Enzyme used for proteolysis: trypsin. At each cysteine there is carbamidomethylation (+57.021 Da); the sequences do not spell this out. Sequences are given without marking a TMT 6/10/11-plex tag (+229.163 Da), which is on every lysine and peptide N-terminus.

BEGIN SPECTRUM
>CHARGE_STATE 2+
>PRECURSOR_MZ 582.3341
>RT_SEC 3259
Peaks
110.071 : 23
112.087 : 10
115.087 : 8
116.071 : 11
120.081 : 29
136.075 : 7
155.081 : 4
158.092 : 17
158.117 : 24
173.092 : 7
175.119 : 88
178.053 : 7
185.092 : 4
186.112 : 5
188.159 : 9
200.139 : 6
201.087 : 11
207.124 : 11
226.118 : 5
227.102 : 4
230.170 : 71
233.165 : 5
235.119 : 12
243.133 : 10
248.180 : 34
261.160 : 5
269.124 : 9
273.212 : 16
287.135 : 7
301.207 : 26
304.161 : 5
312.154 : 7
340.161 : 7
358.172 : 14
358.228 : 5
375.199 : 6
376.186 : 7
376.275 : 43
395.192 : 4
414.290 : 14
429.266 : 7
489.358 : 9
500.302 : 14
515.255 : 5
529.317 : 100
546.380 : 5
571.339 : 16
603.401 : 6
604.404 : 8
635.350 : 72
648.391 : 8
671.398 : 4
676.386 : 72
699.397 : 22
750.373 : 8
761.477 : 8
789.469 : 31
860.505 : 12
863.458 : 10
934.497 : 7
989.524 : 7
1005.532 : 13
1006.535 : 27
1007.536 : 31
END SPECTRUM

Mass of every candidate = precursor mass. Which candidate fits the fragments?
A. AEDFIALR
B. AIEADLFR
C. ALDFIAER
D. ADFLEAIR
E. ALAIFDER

C, i.e. ALDFIAER.

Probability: 99%
What each peak is: 529.317 b3 | 175.119 y1 | 676.386 b4 | 635.350 y5 | 230.170 cleaved tag | 789.469 b5 | 120.081 imm F | 301.207 b1 | 158.092 y1-NH3 | 273.212 a1 | 358.172 y3-NH3 | 414.290 b2 | 860.505 b6 | 201.087 internal AE | 112.087 imm R-NH3 | 863.458 y7 | 750.373 y6 | 648.391 a4 | 761.477 a5 | 287.135 y2-NH3 | 173.092 internal AE-CO | 376.186 internal LDF | 375.199 y3 | 233.165 internal FI-CO | 304.161 y2 | 261.160 internal FI